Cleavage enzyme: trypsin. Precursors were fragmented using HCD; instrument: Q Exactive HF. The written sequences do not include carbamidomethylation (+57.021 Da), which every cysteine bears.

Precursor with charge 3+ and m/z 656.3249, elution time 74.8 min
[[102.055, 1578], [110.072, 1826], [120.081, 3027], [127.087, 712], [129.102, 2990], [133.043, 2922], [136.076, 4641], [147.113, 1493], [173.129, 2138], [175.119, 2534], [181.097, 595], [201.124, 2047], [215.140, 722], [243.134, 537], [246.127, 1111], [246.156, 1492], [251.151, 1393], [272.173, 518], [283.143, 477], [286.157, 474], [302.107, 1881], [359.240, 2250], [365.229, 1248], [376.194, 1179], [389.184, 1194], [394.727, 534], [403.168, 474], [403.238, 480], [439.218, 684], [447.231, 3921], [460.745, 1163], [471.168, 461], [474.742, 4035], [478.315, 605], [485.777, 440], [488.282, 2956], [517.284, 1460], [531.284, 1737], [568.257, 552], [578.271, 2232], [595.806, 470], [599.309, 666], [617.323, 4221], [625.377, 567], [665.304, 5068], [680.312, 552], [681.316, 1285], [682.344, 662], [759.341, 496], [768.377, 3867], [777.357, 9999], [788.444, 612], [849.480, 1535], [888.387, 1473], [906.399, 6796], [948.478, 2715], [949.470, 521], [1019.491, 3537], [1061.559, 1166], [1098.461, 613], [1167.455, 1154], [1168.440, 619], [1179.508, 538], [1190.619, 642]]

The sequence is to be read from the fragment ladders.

The precursor sits at m/z 656.3249 with charge 3+, so the neutral mass is 1965.953 Da.

Take water plus a proton (19.018) as the start and read the y series from the C-terminus:
y1 175.119: +156.101 = R
y2 246.156: +71.037 = A
y3 359.240: +113.084 = L/I
y4 488.282: +129.042 = E
y5 617.323: +129.041 = E
y6 777.357: +160.034 = C(+57.02)
y7 906.399: +129.042 = E
y8 1019.491: +113.092 = L/I
y9 1179.508: +160.017 = C(+57.02)
From the last y ion to the intact peptide (MH+): 787.45 = a gap, left open

From the N-terminus, the b series, with one proton (1.007) as its origin:
b ion 365.229: +364.222 = a gap, left open
b ion 478.315: +113.086 = L/I
b ion 625.377: +147.062 = F
b ion 788.444: +163.067 = Y
b ion 948.478: +160.034 = C(+57.02)
b ion 1061.559: +113.081 = L/I

What the steps support is {364.222}LFYCLECEELAR; they leave the rest open. I and L are not distinguished.

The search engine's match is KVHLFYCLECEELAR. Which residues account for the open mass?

The gap of 364.222 is KVH, calculated 364.222.
Calculated mass 1965.944 Da; observed 1965.953 Da.

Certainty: 99%
Annotated peaks: imm. E at 102.055; imm. H at 110.072; imm. F at 120.081; imm. C(cam) at 133.043; imm. Y at 136.076; y1 at 175.119; internal LE-CO at 215.140; internal LE at 243.134; y2 at 246.156; internal HL at 251.151; y3 at 359.240; b3 at 365.229; y6 2+ at 389.184; b6 2+ at 394.727; internal CLE at 403.168; internal FYC at 471.168; b7 2+ at 474.742; b4 at 478.315; y4 at 488.282; b8 2+ at 531.284; b9 2+ at 595.806; y5-H2O at 599.309; y5 at 617.323; b5 at 625.377; y6-H2O at 759.341; y6 at 777.357; b6 at 788.444; y7-H2O at 888.387; y7 at 906.399; b7 at 948.478; y8 at 1019.491; b8 at 1061.559; y9 at 1179.508